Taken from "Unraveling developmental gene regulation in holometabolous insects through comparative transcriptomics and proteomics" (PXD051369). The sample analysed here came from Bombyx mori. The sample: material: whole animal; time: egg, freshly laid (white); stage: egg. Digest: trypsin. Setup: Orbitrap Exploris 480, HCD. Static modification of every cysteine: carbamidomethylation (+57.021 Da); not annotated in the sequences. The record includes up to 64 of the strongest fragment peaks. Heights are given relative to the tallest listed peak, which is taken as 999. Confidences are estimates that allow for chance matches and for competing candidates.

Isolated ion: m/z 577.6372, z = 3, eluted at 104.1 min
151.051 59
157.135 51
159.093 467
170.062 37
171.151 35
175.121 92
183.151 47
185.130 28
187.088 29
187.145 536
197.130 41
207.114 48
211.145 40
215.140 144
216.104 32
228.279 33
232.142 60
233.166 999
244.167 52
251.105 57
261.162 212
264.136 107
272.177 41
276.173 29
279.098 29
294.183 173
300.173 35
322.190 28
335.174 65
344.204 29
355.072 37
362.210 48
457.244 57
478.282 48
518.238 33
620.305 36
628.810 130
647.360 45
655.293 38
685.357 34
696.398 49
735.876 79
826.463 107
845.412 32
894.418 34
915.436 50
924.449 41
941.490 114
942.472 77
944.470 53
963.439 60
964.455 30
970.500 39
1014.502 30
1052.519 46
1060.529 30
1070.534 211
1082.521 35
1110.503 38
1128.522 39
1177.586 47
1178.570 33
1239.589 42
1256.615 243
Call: FITLWEDNRVYFK - confident
Modified residues: none
Formula: C84H119N19O21
Calculated monoisotopic mass: 1729.8828 Da
Precursor mass error: +4.0 ppm
Intensity explained: 66%
Bonds covered: 8 of 12
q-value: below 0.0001
Measured neutral mass: 1729.890 Da
Residues whose order the peaks leave open: F1-I2, N8-V10, F12-K13
Annotated peaks: 159.093 imm W; 187.145 internal IT-CO; 197.130 internal IT-H2O; 215.140 internal IT; 233.166 a2; 261.162 b2; 272.177 internal LW-CO; 276.173 y2-H2O; 294.183 y2; 300.173 internal LW; 362.210 b3; 457.244 y3; 628.810 y9 2+; 685.357 y10 2+; 735.876 y11 2+; 826.463 y6; 941.490 y7; 1052.519 y8-H2O; 1070.534 y8; 1239.589 y9-NH3; 1256.615 y9